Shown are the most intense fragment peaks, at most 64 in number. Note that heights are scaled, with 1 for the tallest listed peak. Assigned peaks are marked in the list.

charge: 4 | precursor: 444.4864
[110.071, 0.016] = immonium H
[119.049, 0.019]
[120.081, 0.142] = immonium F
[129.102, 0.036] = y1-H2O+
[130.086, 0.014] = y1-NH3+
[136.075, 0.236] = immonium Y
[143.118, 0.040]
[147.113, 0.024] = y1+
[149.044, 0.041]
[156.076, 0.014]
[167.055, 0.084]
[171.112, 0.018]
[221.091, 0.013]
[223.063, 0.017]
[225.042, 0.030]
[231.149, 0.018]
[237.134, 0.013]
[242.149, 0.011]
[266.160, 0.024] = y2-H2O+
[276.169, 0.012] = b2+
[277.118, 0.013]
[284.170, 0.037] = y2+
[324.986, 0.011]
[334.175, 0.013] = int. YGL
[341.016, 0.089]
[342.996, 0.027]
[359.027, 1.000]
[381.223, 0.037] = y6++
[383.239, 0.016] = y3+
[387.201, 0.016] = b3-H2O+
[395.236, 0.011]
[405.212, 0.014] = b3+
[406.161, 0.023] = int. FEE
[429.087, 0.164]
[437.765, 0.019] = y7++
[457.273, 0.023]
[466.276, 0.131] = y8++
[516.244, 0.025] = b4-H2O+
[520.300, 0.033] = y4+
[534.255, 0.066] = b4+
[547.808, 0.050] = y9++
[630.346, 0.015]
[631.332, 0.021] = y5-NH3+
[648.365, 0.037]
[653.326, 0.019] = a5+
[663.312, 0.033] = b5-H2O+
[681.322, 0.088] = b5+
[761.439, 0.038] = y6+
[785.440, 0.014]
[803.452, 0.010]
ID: KFEEFYGLLQHVHK
Confidence in the match: 0.99
Other candidates: none
PTMs: none | Elemental formula: C85H123N21O21 | Theoretical neutral mass: 1773.9202 Da | Intensity explained: 41% | Bond coverage: 11 of 13 | Protein: Partitioning defective 6 homolog beta (PARD6B, Q9BYG5) | Residues: 39-52 | Observed mass: 1773.916 Da | Residues the ladder does not order: K1-F2, L9-Q10

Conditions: Derived from Homo sapiens. Fragmentation mode: HCD.